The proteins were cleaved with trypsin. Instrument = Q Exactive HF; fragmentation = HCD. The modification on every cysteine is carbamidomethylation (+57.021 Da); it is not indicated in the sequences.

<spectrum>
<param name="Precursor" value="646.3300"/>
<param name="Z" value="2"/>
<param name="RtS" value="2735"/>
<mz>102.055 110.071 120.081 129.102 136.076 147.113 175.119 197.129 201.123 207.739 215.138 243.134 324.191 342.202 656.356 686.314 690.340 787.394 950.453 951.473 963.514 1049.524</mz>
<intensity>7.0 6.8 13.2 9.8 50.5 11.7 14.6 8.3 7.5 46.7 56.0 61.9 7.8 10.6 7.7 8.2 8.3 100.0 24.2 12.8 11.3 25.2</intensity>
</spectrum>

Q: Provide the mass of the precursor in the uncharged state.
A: 1290.645 Da, from (m/z − 1.00728) × 2.

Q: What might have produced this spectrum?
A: EIVYPSIDEAR [0.99]

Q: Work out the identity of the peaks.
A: y7 at 787.394, b2 at 243.134, a2 at 215.138, Y immonium at 136.076, y9 at 1049.524, y8 at 950.453, y1 at 175.119, b3 at 342.202, y6 at 690.340, b3-H2O at 324.191, SI internal at 201.123, a1 at 102.055

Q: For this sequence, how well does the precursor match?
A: m/z (calc) = 646.3301; error = -0.1 ppm.

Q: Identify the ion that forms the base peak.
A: The m/z 787.394 peak is y7, meaning the last 7 residues (PSIDEAR), charge 1+.

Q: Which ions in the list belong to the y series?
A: y1, y6, y7, y8 and y9.